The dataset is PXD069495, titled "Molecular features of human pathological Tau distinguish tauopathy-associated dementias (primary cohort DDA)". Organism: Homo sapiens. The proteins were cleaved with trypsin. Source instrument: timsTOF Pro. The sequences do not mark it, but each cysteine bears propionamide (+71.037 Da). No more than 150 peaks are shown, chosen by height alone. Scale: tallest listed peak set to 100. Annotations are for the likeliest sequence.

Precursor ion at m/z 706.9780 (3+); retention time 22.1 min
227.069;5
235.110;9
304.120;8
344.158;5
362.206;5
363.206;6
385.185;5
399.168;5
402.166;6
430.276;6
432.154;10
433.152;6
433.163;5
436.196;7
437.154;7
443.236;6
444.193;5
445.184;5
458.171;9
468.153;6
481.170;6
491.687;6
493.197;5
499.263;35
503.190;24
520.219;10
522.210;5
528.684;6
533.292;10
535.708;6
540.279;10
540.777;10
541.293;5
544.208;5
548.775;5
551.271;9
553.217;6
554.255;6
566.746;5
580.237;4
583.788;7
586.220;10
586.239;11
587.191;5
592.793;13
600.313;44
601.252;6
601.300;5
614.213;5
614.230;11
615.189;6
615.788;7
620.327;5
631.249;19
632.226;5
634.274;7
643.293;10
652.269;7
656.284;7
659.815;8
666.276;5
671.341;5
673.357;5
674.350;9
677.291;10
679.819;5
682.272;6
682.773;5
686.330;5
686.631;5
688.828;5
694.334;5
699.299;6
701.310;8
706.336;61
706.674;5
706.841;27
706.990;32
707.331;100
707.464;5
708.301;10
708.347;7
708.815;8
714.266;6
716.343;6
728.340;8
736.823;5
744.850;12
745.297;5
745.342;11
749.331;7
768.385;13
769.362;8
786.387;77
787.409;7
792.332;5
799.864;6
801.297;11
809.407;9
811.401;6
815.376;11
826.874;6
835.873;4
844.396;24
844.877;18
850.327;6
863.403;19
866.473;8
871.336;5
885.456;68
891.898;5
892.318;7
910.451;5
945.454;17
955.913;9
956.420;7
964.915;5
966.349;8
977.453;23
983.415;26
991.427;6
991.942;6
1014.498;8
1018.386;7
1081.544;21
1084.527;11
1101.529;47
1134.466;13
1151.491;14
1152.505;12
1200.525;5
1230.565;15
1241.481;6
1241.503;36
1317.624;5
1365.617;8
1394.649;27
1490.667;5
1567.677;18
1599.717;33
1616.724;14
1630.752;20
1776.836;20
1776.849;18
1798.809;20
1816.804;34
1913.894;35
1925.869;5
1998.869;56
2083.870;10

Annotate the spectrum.
y3 +QSK (362.21), y4 +H (499.26), y5 +T (600.31), y6 +W (786.39), y7 +V (885.46), y7 2+ (443.24), y8 +E (1014.50), y9 +S (1101.53), y9 2+ (551.27), y10 +E (1230.57), y10 2+ (615.79), y14 (1616.72), y16 +EA (1816.80), b3 +CQE (432.15), b4 +A (503.19), b5 +Q (631.25), b6 +N (745.30), b9 +GSE (1018.39), y6-H2O (768.39), y6-NH3 (769.36), y6-NH3 2+ (385.19), y14-H2O 2+ (799.86), y15-NH3 2+ (835.87), y16-H2O (1798.81), b8-H2O (871.34)

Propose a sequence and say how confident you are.
CQEAQNGSESEVWTHQSK 99%

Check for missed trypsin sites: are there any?
No missed cleavages.

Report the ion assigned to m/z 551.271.
The peak at m/z 551.271 is assigned to y9 2+, which represents the last 9 residues (SEVWTHQSK), charge 2+.

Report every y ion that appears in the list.
y3, y4, y5, y6, y7, y8, y9, y10, y14 and y16.